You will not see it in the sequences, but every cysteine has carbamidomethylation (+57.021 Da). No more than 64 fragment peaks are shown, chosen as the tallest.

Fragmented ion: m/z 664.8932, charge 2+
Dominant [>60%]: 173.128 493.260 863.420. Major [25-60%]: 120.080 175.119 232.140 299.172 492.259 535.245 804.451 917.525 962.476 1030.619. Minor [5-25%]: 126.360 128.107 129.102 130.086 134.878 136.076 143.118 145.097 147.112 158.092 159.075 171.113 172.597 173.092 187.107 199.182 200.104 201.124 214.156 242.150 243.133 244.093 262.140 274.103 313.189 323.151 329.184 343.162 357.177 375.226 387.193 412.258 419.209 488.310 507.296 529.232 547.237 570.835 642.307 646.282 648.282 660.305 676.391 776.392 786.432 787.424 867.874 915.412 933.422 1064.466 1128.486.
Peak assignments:
ion	m/z
b3+	299.172
y8+	917.525
y9+	1030.619
y7+	804.451
a2+	143.118
b2+	171.113
y2+	262.140
y6+	676.391
y3+	375.226
y1-H2O+	129.102
y7-NH3+	787.424
y1+	147.112
y4+	488.310
y10-H2O++	570.835
y7-H2O+	786.432
internal AQL	313.189
y1-NH3+	130.086
b4+	412.258
y9-NH3++	507.296
internal LQS	329.184
Candidate: VAQLLQSTLIDK (very strong, 99%)
PTMs: none
Theoretical neutral mass: 1327.7711 Da
Mass error: +0.5 ppm
Matched intensity: 29%
Measured neutral mass: 1327.772 Da
Order taken from the database: V1-A2, S7-T8

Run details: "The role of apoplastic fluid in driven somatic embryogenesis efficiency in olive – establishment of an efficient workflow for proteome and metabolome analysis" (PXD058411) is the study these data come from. The sample under study is from Olea europaea subsp. europaea. Sample conditions: strain: cultivar Galega vulgar, embryogenic line; material: conditioned culture medium (secretome). Enzyme: trypsin. For these measurements the instrument was Orbitrap Exploris 240.